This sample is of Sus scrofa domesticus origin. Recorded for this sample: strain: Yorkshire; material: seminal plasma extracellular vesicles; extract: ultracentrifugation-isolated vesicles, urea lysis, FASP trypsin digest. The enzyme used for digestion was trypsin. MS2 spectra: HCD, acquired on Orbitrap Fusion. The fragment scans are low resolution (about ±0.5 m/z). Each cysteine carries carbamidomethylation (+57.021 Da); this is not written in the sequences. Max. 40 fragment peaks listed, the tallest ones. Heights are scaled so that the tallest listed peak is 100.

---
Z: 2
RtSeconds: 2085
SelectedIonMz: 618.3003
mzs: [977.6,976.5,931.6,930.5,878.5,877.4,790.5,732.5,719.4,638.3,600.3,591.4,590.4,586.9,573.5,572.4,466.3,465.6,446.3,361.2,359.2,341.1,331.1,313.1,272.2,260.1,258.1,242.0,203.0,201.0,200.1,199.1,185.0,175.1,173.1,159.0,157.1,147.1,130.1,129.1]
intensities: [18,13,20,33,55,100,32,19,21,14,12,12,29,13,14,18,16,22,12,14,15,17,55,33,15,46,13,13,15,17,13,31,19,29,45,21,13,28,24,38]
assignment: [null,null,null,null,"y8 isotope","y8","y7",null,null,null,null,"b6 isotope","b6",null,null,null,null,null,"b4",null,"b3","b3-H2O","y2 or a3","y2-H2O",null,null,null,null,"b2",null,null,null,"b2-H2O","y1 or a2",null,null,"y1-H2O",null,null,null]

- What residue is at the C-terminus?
  That is arginine (R).

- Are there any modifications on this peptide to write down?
  Yes. Modification list: oxidation on M8.

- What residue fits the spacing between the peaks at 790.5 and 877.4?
  The residue mass of serine (S) is 87.0, which matches the gap of 86.9.

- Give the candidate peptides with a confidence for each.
  #1 DSRSGSPM[Oxidation]ARR (secure, 99%)

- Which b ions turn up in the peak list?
  b2, b3, b4 and b6.